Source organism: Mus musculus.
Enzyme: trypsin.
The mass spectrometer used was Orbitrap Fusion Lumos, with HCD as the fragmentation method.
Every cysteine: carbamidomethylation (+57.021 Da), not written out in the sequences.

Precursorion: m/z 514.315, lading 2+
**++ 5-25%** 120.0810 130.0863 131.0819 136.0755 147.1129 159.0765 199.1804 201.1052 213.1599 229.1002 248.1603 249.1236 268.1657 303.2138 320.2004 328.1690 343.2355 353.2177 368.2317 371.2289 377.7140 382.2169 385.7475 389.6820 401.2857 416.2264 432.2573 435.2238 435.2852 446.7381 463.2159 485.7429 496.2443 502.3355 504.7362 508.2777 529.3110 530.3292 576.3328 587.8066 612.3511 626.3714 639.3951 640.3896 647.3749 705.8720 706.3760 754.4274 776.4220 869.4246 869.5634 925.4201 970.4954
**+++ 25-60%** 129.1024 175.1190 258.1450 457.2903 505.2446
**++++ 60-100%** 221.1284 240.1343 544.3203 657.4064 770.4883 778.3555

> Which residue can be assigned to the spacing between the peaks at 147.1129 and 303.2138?
The spacing of 156.1009 matches arginine (R), whose residue mass is 156.1011.

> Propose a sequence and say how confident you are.
GTVLLSGPRK
How sure: almost certain

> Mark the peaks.
y1-H2O at 129.1024, y1-NH3 at 130.0863, a2 at 131.0819, y1 at 147.1129, b2 at 159.0765, internal-VL at 213.1599, b3-H2O at 240.1343, b3 at 258.1450, y2 at 303.2138, y6-H2O^2 at 320.2004, a4 at 343.2355, b4-H2O at 353.2177, b4 at 371.2289, y7^2 at 385.7475, b9-H2O^2 at 432.2573, y8^2 at 435.2852, y4 at 457.2903, y5 at 544.3203, y6-H2O at 639.3951, y6 at 657.4064, y7 at 770.4883, y8 at 869.5634
Likely also present: KPMVLGHEAAGTVTK, 3+, precursor 513.62. Ions: y2 at 248.1603, y6 at 576.3328, b6 at 626.3714, y7 at 647.3749, y10 at 970.4954